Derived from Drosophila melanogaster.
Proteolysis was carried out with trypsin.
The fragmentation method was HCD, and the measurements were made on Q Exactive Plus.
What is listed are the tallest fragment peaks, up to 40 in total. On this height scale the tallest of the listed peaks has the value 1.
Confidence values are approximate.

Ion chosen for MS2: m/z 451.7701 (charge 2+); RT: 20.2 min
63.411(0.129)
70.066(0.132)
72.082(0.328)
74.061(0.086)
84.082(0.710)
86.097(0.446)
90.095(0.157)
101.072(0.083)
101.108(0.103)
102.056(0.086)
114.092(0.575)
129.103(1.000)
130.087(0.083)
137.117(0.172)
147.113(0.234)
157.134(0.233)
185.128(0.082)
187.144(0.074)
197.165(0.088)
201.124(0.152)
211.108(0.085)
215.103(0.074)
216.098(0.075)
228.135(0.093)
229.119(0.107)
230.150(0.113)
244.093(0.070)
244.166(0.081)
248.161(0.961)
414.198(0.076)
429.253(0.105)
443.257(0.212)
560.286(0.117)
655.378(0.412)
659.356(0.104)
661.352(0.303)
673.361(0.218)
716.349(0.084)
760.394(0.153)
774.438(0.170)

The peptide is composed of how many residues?
The peptide has 8 residues.

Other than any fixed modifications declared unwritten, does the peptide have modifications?
Modifications to report: none.

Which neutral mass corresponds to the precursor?
901.526 Da. Working: subtract the proton mass 1.00728 from the m/z, then multiply by 2.

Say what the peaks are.
mz,ion
147.113,y1
248.161,y2
661.352,y6
774.438,y7
655.378,b6
129.103,y1-H2O
130.087,y1-NH3
230.150,y2-H2O
101.108,a1
443.257,precursor-NH3^2
414.198,NLAD internal
74.061,Imm-T
84.082,Imm-K-NH3
86.097,Imm-L/I

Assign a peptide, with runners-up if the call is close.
{"KINLADTK": "high, 99%"}

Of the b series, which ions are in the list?
b6.

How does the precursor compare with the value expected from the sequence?
The m/z calculates to 451.7689, so the error is +2.6 ppm.

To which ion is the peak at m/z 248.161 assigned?
The peak at m/z 248.161 is the ion y2, which here means the last 2 residues (TK), charge 1+.

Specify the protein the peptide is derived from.
Nicalin (CG4972, Q8MZ34), residues 360 to 367 (other genes whose proteins hold it: 1).